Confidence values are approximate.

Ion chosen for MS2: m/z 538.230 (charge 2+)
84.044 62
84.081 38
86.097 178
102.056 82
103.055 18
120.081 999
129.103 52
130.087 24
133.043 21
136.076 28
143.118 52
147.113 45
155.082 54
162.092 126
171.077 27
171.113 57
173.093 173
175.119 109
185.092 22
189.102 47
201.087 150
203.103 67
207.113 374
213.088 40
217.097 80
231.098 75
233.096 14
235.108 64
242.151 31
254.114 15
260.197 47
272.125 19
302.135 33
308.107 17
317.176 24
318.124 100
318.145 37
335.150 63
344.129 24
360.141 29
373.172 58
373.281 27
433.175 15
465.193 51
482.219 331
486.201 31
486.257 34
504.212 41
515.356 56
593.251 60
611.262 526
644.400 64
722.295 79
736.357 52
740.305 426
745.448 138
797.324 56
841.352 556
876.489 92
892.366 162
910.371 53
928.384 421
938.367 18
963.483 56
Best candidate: FSTEEFC(cam)R
Chance of being right: 0.99
Intensity explained: 67%; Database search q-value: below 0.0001; Residues the ladder does not order: none
Interpreted peaks: 175.119 [y1] | 335.150 [y2] | 482.219 [y3] | 611.262 [y4] | 740.305 [y5] | 841.352 [y6] | 928.384 [y7] | 235.108 [b2] | 318.124 [y2-NH3] | 593.251 [y4-H2O] | 722.295 [y5-H2O] | 910.371 [y7-H2O] | 217.097 [b2-H2O] | 318.145 [b3-H2O] | 207.113 [a2] | 203.103 [TE-CO internal] | 213.088 [TE-H2O internal] | 231.098 [TE internal] | 308.107 [FC(cam) internal] | 360.141 [TEE internal] | 84.044 [imm(E-H2O)] | 102.056 [imm(E)] | 120.081 [imm(F)] | 133.043 [imm(C(cam))]

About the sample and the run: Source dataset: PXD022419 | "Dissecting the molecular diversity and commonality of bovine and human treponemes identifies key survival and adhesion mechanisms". Recorded for this sample: organism: Treponema phagedenis; material: cell pellet. Protease: trypsin. Measured on Q Exactive.